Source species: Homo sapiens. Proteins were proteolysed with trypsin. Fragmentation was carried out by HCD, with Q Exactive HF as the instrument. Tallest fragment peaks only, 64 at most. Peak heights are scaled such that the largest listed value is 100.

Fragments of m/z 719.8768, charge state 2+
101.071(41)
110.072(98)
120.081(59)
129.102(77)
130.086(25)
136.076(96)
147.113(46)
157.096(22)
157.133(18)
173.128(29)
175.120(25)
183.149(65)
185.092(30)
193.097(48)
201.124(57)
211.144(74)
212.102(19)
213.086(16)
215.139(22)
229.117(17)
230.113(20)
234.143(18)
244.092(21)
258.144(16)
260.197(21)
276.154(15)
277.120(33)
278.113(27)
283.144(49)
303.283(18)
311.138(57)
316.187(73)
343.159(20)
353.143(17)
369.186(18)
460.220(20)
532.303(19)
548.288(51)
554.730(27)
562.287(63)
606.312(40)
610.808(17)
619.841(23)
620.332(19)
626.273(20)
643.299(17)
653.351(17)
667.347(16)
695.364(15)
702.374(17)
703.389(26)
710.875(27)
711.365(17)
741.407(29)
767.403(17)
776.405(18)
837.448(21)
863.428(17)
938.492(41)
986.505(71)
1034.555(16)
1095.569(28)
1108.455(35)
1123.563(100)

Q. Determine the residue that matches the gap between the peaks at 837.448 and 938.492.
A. Measured gap 101.044 versus residue mass 101.048: a match to threonine (T).

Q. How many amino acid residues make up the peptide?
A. 14 residues in total.

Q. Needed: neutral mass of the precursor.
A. The value is 1437.739 Da, the product of (m/z − 1.00728) and 2.

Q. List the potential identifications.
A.
1. QTASLTAAYGQLSK: 90%

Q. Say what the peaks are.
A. 101.071 a1, 129.102 y1-H2O, 130.086 y1-NH3, 136.076 immonium Y, 147.113 y1, 212.102 b2-H2O, 213.086 b2-NH3, 230.113 b2, 234.143 y2, 283.144 b3-H2O, 532.303 y5, 695.364 y6, 710.875 parent-H2O(2+), 711.365 parent-NH3(2+), 837.448 y8, 938.492 y9, 1034.555 y10-NH3

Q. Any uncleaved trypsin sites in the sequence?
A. No.

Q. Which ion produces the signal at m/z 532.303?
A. The peak at m/z 532.303 is the ion y5, which here means the last 5 residues (GQLSK), charge 1+.

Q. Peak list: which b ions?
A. b2.